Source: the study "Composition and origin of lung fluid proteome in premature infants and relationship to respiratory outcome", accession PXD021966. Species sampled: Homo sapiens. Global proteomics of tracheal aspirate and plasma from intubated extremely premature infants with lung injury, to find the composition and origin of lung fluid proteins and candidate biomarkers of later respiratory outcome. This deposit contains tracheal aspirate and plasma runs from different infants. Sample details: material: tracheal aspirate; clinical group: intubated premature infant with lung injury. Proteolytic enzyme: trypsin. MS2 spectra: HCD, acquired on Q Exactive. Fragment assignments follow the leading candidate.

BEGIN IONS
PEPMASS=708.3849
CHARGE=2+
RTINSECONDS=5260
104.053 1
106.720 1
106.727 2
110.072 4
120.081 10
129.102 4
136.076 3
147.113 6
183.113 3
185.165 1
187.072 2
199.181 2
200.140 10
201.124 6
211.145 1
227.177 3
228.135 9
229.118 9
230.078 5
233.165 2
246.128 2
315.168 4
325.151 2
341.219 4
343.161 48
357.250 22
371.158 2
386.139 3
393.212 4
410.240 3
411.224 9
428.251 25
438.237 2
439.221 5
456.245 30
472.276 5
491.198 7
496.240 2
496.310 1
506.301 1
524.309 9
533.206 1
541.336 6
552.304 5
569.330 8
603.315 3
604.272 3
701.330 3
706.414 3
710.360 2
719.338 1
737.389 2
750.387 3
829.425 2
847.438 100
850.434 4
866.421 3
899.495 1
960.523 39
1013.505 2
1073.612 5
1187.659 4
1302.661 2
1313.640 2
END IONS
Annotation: imm M = 104.053 | imm F = 120.081 | y1-H2O = 129.102 | y1 = 147.113 | IL-CO internal = 199.181 | NI-CO internal = 200.140 | a2 = 201.124 | LP internal = 211.145 | IL internal = 227.177 | NI internal = 228.135 | b2 = 229.118 | DN internal = 230.078 | a3 = 315.168 | b3-H2O = 325.151 | NIL internal = 341.219 | b3 = 343.161 | y3 = 357.250 | a4 = 428.251 | b4-H2O = 438.237 | b4-NH3 = 439.221 | b4 = 456.245 | y4 = 472.276 | PFMD internal = 491.198 | a5 = 541.336 | b5-NH3 = 552.304 | b5 = 569.330 | y5 = 603.315 | PFMDPL internal = 701.330 | y6 = 750.387 | y7-H2O = 829.425 | y7 = 847.438 | y8 = 960.523 | y9 = 1073.612 | y10 = 1187.659
Candidates, best first:
- LDNILPFMDPLK (0.99)
Modifications: none | Chemical formula: C66H106N14O18S | Calculated monoisotopic mass: 1414.7530 Da | Intensity explained: 83% | Backbone bonds with an ion: 9 of 11 | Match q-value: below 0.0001 | Observed mass: 1414.755 Da | Specificity: one end was not made by the enzyme | Order taken from the database: L1-D2, P10-L11